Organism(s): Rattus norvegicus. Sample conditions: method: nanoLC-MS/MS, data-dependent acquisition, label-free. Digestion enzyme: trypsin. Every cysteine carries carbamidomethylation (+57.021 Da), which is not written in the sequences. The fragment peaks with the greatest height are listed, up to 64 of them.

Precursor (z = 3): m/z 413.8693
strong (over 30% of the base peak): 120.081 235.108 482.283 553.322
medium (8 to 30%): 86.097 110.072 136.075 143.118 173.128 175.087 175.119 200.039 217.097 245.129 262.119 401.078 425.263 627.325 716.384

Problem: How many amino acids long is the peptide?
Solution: Residues: 10.

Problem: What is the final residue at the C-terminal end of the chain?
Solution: Arginine, i.e. R.

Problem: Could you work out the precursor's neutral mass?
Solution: Take the m/z, subtract 1.00728, multiply what remains by 3, and you get 1238.586 Da.

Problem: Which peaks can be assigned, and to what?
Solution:
y1 +R: 175.119
y3 +LH: 425.263
y4 +G: 482.283
y5 +A: 553.322
y6 +Y: 716.384
a2: 235.108
FN internal: 262.119
imm L/I: 86.097
imm H: 110.072
imm F: 120.081
imm Y: 136.075

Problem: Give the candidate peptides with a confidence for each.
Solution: DFFNYAGLHR
Match confidence: 0.99

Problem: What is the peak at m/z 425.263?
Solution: Peak at m/z 425.263, assigned y3: the last 3 residues (LHR), charge 1+.